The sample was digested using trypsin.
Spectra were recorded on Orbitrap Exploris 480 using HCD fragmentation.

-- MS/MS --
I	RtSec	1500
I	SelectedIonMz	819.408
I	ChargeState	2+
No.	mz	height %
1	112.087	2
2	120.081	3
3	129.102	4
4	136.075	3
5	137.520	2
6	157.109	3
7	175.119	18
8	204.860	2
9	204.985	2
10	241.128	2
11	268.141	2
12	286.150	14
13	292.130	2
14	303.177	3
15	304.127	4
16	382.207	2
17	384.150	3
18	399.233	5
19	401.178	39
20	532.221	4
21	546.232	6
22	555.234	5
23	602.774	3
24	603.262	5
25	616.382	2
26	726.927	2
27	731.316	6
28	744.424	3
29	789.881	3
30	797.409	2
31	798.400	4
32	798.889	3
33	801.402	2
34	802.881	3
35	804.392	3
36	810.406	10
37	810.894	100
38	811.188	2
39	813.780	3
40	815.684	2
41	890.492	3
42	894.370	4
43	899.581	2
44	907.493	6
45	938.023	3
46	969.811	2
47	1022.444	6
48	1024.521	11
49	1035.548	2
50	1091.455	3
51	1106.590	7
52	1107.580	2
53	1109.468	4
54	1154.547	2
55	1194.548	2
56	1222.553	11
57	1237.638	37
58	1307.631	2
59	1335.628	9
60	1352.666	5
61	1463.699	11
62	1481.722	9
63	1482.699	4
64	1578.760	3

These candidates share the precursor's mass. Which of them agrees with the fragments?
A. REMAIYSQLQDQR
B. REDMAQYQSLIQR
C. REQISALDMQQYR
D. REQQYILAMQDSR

Candidate B. Matched b and y ions by option: 7 for A, 22 for B, 5 for C and 5 for D.

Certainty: 0.99
Peak annotations: y1 = 175.119, y2 = 303.177, y5 = 616.382, y6 = 744.424, y7 = 907.493, y8 = 1035.548, y9 = 1106.590, y10 = 1237.638, y11 = 1352.666, y12 = 1481.722, b2 = 286.150, b3 = 401.178, b4 = 532.221, b5 = 603.262, b6 = 731.316, b7 = 894.370, b8 = 1022.444, b9 = 1109.468, b9 2+ = 555.234, b10 = 1222.553, b11 = 1335.628, b12 = 1463.699, y1-H2O = 157.109, y3-NH3 = 399.233, b2-H2O = 268.141, b3-NH3 = 384.150, b9-H2O = 1091.455, b9-H2O 2+ = 546.232, b10-H2O 2+ = 602.774, p-H2O 2+ = 810.406, p-NH3 2+ = 810.894, internal QY = 292.130, imm. R-NH3 = 112.087, imm. Y = 136.075